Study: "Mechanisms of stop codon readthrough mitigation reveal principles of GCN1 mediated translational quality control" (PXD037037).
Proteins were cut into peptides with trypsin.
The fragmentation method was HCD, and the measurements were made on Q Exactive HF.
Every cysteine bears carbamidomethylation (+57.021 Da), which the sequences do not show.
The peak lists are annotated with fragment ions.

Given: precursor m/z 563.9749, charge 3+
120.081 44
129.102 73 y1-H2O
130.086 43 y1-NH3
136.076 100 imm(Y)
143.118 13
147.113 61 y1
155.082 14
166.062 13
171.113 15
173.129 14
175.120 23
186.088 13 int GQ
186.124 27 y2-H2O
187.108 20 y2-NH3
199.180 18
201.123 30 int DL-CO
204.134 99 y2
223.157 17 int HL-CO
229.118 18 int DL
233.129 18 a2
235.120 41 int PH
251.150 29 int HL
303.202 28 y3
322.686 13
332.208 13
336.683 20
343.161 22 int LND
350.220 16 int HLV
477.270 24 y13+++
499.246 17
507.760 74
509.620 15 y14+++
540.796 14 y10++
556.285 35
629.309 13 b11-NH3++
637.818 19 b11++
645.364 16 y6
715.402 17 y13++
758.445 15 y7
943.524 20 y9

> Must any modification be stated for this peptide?
No reportable modification.

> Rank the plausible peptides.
{"YPHLVHGQLNDLVGK": "very strong"}